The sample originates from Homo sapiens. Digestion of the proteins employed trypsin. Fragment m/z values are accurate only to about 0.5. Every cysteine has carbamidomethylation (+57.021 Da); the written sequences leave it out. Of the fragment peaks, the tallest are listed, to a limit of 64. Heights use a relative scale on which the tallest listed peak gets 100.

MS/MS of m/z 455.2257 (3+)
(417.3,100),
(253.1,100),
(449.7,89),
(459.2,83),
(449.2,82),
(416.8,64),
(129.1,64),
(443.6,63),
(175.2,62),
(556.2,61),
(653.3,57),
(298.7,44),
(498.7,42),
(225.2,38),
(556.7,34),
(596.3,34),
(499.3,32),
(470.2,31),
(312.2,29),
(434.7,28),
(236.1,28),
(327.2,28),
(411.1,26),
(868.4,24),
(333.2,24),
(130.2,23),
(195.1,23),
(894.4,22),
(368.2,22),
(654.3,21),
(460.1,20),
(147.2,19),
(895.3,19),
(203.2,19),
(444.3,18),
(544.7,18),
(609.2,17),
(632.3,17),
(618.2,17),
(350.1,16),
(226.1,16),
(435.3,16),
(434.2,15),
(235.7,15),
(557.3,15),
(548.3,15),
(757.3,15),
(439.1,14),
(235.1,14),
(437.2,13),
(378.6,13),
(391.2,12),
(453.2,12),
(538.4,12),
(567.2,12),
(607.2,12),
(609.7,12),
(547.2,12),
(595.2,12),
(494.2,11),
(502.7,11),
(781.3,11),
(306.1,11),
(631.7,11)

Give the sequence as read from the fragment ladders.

The precursor ion at m/z 455.2257 carries charge 3+, so its neutral mass is 1362.655 Da.

y ions: C-terminus first, starting mass water plus a proton (19.018):
y1 175.2: +156.2 = R
y2 312.2: +137.0 = H
y3 459.2: +147.0 = F
y4 596.3: +137.1 = H
y5 653.3: +57.0 = G
y6 781.3: +128.0 = K/Q
y7 868.4: +87.1 = S
Last y ion to whole peptide (MH+): 495.3 = residues left unassigned

b series, read from the N-terminus, starting from a proton (1.007):
b2 253.1: +252.1 = possibly D + H
b3 368.2: +115.1 = D

Joining the ladders at b 368.2 and y 868.4: 128.1 = K/Q

So far the sequence reads [252.1 Da]D(K/Q)S(K/Q)GHFHR, with masses in place of the unread parts.

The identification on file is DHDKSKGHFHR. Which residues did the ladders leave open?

252.1 = DH (calculated 252.086)
Total: 1362.654 Da calculated, 1362.655 Da from the precursor.

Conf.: 99%
Assignments: 175.2 y1+, 225.2 a2+, 253.1 b2+, 298.7 y4++, 312.2 y2+, 327.2 y5++, 350.1 b3-H2O+, 368.2 b3+, 391.2 y6++, 417.3 y10+++, 434.7 y7++, 444.3 b8-H2O++, 449.2 p-H2O+++, 453.2 b8++, 459.2 y3+, 460.1 y3+ isotope, 498.7 y8++, 556.2 y9++, 595.2 b10++, 596.3 y4+, 653.3 y5+, 654.3 y5+ isotope, 781.3 y6+, 868.4 y7+